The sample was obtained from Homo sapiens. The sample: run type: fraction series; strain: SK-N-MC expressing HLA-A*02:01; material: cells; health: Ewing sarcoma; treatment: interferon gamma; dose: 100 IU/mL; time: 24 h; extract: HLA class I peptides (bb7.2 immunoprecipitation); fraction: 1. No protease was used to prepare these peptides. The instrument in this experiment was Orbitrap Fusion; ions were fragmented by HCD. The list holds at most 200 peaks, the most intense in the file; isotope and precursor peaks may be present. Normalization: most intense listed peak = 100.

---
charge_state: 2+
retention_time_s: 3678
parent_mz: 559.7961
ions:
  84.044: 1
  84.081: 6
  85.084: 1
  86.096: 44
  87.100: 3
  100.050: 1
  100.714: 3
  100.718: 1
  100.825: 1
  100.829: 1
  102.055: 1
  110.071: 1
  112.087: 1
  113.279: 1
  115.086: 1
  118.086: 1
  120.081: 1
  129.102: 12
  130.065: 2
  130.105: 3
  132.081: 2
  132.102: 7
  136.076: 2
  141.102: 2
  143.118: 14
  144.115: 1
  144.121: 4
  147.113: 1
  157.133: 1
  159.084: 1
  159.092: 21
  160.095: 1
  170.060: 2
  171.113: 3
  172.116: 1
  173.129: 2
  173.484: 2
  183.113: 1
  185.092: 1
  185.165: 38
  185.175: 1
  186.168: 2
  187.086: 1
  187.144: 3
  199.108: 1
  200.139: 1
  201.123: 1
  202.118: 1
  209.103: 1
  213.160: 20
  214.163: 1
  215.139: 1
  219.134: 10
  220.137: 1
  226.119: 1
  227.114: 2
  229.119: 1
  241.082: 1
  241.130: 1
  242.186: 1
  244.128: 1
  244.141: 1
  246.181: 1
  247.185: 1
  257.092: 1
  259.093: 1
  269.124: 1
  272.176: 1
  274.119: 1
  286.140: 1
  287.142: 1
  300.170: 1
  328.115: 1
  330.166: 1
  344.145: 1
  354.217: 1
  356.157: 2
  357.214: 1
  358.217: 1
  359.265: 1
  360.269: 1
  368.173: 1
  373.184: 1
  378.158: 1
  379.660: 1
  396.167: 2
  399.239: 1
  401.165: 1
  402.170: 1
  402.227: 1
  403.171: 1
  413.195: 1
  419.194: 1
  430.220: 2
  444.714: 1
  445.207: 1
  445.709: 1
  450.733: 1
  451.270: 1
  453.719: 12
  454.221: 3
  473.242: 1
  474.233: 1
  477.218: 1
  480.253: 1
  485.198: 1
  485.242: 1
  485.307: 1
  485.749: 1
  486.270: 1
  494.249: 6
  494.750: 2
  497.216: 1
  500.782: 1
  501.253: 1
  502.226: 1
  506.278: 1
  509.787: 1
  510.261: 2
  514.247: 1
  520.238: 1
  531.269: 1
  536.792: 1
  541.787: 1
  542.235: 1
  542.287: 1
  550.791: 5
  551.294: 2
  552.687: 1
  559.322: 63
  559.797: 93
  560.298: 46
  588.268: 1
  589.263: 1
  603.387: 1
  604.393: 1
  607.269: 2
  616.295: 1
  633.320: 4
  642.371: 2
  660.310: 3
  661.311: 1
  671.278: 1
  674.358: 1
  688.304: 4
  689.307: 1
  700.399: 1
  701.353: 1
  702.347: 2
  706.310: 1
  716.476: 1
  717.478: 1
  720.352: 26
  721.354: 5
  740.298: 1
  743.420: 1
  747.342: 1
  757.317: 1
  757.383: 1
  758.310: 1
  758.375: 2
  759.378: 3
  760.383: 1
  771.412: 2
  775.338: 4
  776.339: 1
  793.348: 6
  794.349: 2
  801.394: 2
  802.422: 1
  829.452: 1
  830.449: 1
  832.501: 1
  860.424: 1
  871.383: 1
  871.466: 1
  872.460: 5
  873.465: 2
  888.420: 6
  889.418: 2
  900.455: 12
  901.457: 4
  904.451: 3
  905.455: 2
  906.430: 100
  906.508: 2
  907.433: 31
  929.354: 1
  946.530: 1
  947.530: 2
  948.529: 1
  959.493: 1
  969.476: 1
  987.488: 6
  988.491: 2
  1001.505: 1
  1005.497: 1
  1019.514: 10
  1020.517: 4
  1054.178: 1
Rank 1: VLWSREESL (0.99)
Mods: none; Chemical formula: C50H79N13O16; Calculated monoisotopic mass: 1117.5768 Da; Explained intensity: 70%; Organism: Homo sapiens; Order not fixed by the main ion series: none
Peaks accounted for: 132.102 y1, 219.134 y2, 477.218 y4, 633.320 y5, 720.352 y6, 906.430 y7, 453.719 y7++, 1019.514 y8, 510.261 y8++, 213.160 b2, 399.239 b3, 486.270 b4, 642.371 b5, 771.412 b6, 900.455 b7, 450.733 b7++, 987.488 b8, 494.249 b8++, 201.123 y2-H2O, 330.166 y3-H2O, 616.295 y5-NH3, 702.347 y6-H2O, 888.420 y7-H2O, 444.714 y7-H2O++, 445.207 y7-NH3++, 1001.505 y8-H2O, 501.253 y8-H2O++, 969.476 b8-H2O, 485.242 b8-H2O++, 185.165 a2, 743.420 a6, 872.460 a7, 959.493 a8, 550.791 p-H2O++, 559.797 p++, 241.082 internal EE-H2O, 244.141 internal SR, 259.093 internal EE, 272.176 internal LW-CO, 274.119 internal WS, 300.170 internal LW, 373.184 internal SRE, 430.220 internal WSR, 502.226 internal SREE, 84.044 immonium E-H2O, 86.096 immonium L/I, 102.055 immonium E, 112.087 immonium R-NH3, 159.092 immonium W, 87.100 immonium L/I iso1, 160.095 immonium W iso1, 186.168 a2 iso1, 214.163 b2 iso1, 220.137 y2 iso1, 445.709 y7-NH3++ iso1, 454.221 y7++ iso1, 494.750 b8++ iso1, 551.294 p-H2O++ iso1, 560.298 p++ iso1, 721.354 y6 iso1, 873.465 a7 iso1, 889.418 y7-H2O iso1, 901.457 b7 iso1, 907.433 y7 iso1, 988.491 b8 iso1, 1020.517 y8 iso1
Another precursor seems to contribute: GLDDIKDLKV, 2+, precursor 558.32. Ions: 118.086 y1, 171.113 b2, 246.181 y2, 286.140 b3, 359.265 y3, 401.165 b4, 514.247 b5